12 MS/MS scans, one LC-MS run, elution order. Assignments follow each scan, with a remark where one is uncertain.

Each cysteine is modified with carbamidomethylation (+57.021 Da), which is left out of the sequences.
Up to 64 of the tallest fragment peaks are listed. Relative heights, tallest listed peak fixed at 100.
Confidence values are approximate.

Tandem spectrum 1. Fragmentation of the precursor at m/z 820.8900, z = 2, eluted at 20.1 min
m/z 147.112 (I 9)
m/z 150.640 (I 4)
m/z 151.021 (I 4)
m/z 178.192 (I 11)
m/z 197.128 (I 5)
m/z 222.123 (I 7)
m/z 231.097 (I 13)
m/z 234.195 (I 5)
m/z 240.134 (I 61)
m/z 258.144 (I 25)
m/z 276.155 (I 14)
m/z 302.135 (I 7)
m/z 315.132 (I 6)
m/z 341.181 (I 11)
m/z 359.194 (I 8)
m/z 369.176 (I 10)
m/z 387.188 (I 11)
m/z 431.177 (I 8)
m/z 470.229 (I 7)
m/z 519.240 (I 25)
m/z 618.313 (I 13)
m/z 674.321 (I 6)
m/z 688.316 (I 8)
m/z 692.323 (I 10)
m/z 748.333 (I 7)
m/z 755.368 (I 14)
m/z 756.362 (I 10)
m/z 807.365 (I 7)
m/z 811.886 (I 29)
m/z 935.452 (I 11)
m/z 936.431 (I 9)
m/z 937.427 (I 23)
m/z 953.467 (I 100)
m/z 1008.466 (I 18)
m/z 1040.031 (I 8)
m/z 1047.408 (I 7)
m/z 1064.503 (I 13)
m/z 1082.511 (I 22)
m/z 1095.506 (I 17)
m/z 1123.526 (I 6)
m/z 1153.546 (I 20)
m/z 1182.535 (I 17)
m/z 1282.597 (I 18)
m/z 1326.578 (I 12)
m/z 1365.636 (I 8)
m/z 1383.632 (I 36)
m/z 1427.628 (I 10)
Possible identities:
  EKTEAEPTHVNEEK (firm)
Monoisotopic mass: 1639.7689 Da; Error: -2.1 ppm; Explained intensity: 74%
Fragment matches: 953.467 y8; 240.134 b2-H2O; 1383.632 y12; 811.886 p-H2O++; 519.240 y4; 258.144 b2; 1082.511 y9; 1153.546 y10; 1282.597 y11; 276.155 y2; 755.368 y6; 1064.503 y9-H2O; 231.097 TE internal; 618.313 y5; 387.188 y3-H2O; 341.181 b3-H2O; 935.452 y8-H2O; 692.323 y12++; 756.362 y13++; 936.431 y8-NH3; 147.112 y1; 688.316 b6; 431.177 TEAE internal; 1365.636 b12; 359.194 b3; 302.135 TEA internal; 470.229 b4-H2O; 674.321 b12-H2O++

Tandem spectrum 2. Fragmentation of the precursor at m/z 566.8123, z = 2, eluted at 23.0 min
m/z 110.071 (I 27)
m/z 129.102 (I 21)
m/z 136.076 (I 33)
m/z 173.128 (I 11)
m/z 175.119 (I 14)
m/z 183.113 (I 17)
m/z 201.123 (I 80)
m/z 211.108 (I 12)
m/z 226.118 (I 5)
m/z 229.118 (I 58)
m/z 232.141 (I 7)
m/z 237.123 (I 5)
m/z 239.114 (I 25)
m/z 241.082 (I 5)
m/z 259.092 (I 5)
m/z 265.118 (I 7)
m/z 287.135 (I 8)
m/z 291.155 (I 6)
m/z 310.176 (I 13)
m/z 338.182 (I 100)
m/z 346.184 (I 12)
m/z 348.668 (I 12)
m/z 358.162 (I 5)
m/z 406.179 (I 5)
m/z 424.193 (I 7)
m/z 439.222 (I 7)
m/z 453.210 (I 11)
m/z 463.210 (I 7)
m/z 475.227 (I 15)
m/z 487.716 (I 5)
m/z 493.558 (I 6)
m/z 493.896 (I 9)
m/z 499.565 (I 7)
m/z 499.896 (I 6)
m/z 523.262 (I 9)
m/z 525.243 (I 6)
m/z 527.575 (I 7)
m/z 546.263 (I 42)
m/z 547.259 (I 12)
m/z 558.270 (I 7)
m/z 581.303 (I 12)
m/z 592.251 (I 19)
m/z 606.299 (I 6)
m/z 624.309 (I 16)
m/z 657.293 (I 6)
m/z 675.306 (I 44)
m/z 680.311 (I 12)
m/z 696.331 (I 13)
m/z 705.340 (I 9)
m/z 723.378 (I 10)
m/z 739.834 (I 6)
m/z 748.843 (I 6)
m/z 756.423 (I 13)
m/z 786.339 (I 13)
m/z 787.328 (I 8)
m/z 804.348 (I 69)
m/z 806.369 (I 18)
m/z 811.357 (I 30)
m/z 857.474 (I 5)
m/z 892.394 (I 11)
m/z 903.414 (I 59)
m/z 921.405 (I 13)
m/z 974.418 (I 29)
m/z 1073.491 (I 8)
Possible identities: unidentified

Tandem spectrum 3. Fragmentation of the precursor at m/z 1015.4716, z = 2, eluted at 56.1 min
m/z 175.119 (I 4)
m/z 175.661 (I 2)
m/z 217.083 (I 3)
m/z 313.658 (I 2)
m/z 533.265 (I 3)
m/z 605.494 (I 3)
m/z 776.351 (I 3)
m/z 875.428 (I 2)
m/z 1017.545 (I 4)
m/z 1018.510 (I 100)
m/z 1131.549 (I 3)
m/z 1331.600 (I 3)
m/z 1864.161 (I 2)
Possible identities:
  DLSFQEEYSTLFPASAQP (tentative)
Fragment matches: 1018.510 y10

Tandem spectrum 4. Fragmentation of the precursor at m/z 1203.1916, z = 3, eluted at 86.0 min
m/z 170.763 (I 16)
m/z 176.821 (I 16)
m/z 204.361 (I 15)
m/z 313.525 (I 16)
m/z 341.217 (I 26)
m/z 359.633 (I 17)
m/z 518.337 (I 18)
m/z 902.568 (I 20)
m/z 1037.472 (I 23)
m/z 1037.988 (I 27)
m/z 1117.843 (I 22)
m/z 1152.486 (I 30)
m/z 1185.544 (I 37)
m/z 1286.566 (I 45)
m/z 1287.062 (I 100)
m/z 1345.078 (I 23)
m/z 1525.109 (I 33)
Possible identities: unassigned

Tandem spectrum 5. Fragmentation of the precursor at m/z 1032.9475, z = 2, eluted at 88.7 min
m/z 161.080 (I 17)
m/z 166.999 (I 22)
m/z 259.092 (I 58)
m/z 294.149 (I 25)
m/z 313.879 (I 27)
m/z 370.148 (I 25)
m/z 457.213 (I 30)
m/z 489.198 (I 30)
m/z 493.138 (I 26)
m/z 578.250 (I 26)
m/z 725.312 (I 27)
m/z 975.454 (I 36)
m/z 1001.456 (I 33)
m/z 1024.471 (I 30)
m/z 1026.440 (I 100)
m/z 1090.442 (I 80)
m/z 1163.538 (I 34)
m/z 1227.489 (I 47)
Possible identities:
  EEFTAFLHPEEYDYM(ox)K (good)
Monoisotopic mass: 2063.8823 Da; Error: -0.9 ppm; Explained intensity: 68%
Fragment matches: 1026.440 y8-CH4SO; 1090.442 y8; 259.092 b2; 1227.489 y9; 975.454 b8; 457.213 y3; 489.198 b4-H2O; 725.312 b6; 578.250 b5; 294.149 y2

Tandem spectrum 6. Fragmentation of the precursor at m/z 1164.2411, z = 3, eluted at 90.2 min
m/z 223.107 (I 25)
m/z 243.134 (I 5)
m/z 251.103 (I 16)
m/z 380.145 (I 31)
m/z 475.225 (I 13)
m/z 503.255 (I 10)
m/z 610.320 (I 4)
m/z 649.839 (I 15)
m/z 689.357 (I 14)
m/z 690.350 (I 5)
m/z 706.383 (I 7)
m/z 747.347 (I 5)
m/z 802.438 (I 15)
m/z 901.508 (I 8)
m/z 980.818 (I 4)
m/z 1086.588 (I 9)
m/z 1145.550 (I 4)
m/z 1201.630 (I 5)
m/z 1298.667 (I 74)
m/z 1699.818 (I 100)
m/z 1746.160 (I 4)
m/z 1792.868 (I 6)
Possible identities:
  IIYEVDDPSLPNDEGITALHNAVCAGHTEIVK (tentative)
Fragment matches: 1298.667 y12; 649.839 y12++; 1145.550 b10

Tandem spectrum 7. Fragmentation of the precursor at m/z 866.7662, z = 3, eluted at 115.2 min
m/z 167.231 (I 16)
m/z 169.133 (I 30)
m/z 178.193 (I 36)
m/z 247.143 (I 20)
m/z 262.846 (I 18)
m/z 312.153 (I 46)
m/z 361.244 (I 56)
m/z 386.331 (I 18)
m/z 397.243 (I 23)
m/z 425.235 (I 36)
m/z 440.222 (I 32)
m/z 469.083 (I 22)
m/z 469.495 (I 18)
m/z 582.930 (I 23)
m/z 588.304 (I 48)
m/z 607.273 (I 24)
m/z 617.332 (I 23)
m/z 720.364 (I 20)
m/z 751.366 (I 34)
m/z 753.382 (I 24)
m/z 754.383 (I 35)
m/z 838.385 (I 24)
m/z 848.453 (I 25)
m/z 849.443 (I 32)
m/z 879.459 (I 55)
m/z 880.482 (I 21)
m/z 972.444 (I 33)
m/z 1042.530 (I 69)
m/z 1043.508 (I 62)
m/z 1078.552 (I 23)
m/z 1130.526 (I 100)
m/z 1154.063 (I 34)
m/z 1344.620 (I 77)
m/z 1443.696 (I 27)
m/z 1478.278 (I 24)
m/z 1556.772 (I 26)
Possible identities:
  KYPVDLYYLVDVSASMHNNIEK (good)
Monoisotopic mass: 2597.2836 Da; Error: -2.6 ppm; Explained intensity: 54%
Fragment matches: 1130.526 y10; 1344.620 y12; 1042.530 b8; 1043.508 y9; 879.459 b7; 588.304 PVDLY internal; 312.153 PVD internal; 754.383 y6; 751.366 PVDLYY internal; 1154.063 y20++; 972.444 y8; 1443.696 y13; 1556.772 y14; 617.332 y5

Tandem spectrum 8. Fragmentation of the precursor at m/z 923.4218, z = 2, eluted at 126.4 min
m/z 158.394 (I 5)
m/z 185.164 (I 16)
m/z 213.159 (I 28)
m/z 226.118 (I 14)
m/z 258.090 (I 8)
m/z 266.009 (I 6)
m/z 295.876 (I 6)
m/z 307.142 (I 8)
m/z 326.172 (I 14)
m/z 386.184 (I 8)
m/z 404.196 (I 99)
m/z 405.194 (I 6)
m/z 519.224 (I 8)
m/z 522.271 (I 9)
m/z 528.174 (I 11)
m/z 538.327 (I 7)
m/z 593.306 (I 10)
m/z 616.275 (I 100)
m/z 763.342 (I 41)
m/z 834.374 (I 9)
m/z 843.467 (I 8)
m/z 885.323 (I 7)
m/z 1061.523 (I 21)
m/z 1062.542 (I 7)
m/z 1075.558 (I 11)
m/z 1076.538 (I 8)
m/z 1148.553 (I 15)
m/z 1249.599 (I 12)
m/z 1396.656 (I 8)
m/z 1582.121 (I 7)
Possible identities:
  THTGERPYKCPDCPK (tentative)
Fragment matches: 616.275 y5; 404.196 y3; 386.184 y3-H2O; 519.224 y4

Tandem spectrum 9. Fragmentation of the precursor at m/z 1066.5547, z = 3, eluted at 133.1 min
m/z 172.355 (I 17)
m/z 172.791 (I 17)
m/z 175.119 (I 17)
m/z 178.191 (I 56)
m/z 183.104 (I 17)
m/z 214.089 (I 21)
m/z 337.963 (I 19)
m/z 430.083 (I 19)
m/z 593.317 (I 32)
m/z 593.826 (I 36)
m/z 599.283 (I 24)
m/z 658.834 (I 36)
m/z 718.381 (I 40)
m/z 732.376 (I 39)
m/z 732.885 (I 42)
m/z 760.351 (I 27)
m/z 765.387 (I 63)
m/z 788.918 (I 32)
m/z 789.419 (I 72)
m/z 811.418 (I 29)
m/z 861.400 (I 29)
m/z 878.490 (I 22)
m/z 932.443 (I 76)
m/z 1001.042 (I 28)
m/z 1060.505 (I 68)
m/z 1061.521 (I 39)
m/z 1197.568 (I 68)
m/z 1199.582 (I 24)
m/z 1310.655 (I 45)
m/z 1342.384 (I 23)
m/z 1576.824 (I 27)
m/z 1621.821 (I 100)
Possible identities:
  GRPEPLDLHLGMFLPTLLHQATAEQQER (good)
Monoisotopic mass: 3196.6452 Da; Error: -0.9 ppm; Explained intensity: 63%
Fragment matches: 1621.821 y14; 932.443 y8; 1060.505 y9; 1197.568 y10; 765.387 b7; 1310.655 y11; 732.376 b13++; 658.834 b12++; 788.918 b14++; 593.317 b11++; 861.400 y7; 811.418 y14++; 1001.042 b18++; 760.351 y6; 1576.824 b14; 599.283 y10++; 878.490 b8; 175.119 y1

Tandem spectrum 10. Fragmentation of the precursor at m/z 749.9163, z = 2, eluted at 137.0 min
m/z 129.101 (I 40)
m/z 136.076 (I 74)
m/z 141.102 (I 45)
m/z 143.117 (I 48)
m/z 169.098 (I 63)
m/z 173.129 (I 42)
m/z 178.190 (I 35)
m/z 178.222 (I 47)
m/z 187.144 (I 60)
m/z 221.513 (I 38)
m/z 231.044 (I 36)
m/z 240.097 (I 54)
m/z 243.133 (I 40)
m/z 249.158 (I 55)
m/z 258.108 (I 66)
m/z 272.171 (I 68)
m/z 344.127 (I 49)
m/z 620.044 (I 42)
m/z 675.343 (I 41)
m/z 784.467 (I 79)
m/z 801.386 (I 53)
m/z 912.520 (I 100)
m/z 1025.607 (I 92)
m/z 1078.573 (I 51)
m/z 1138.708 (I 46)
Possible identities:
  KKWSGAGTKPWPR (tentative)
Fragment matches: 912.520 y8; 272.171 y2

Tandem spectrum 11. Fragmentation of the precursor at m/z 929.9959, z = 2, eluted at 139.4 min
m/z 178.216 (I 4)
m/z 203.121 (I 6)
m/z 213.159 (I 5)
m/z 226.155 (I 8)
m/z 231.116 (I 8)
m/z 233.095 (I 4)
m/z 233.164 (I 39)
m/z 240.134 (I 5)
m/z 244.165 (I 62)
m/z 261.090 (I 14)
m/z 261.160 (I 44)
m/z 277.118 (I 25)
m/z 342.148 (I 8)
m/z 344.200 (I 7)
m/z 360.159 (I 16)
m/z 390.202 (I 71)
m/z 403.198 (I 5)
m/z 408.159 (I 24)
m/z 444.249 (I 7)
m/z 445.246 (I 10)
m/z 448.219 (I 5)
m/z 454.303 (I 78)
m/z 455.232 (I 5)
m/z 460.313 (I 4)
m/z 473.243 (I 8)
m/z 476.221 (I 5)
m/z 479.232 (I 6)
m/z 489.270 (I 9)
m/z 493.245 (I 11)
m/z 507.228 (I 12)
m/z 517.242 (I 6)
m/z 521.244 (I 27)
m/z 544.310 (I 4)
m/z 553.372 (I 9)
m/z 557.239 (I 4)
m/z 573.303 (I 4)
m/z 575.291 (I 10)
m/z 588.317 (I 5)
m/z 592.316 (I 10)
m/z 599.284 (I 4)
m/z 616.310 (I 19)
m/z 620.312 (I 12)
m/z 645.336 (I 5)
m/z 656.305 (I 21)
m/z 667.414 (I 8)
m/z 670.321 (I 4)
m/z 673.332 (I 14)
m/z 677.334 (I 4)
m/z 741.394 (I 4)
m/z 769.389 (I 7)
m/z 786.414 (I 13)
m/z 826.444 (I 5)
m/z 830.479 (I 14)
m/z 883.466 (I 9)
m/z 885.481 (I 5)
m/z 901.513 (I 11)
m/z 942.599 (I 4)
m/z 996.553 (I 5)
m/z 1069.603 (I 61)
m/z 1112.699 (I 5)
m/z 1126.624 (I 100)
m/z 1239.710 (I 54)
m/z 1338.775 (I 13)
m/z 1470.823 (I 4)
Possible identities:
  EGSGGSGGSAGLLQQILSLK (tentative)
Fragment matches: 1112.699 y10; 460.313 y4; 942.599 y8
Likely interfering peptide: LFEMVLGPAAYNVPLPK, 2+, precursor 930.01. Ions: 244.165 y2; 261.160 b2; 390.202 b3; 454.303 y4; 521.244 b4; 553.372 y5; 620.312 b5; 667.414 y6; 830.479 y7; 901.513 y8; 1069.603 y10; 1126.624 y11; 1239.710 y12; 1338.775 y13

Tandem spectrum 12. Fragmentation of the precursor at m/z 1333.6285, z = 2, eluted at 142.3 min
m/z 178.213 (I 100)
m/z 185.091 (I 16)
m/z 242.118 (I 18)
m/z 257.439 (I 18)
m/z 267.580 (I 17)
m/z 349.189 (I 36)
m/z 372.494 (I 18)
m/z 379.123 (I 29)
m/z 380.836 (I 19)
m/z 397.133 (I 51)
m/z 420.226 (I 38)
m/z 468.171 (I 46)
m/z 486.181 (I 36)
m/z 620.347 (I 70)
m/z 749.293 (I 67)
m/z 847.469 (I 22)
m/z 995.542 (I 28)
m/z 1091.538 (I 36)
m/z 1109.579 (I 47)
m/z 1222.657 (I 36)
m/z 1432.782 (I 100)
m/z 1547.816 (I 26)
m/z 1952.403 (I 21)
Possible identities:
  (pyro)-QDSTAPSSTSSSDPILDFNISLAMAK (good)
Monoisotopic mass: 2665.2429 Da; Error: -0.2 ppm; Explained intensity: 62%
Fragment matches: 1432.782 y13; 620.347 y6; 397.133 b4-H2O; 1109.579 y10; 468.171 b5-H2O; 420.226 y4; 486.181 b5; 1222.657 y11; 349.189 y3; 1091.538 y10-H2O; 1547.816 y14; 847.469 y8; 185.091 PS internal

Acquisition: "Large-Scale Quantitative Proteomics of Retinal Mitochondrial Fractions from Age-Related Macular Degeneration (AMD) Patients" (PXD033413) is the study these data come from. The analysed material came from Homo sapiens. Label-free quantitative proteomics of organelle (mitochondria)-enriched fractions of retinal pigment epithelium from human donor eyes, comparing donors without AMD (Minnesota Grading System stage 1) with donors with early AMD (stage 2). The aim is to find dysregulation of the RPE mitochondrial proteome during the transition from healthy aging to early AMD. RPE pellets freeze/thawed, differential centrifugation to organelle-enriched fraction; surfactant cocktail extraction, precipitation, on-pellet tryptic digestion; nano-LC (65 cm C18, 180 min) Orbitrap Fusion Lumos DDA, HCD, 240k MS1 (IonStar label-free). Recorded for this sample: material: retinal pigment epithelium, organelle-enriched fraction; clinical group: no AMD (Minnesota Grading System stage 1). Digestion of the proteins employed trypsin. Analysis was carried out on Orbitrap Fusion Lumos.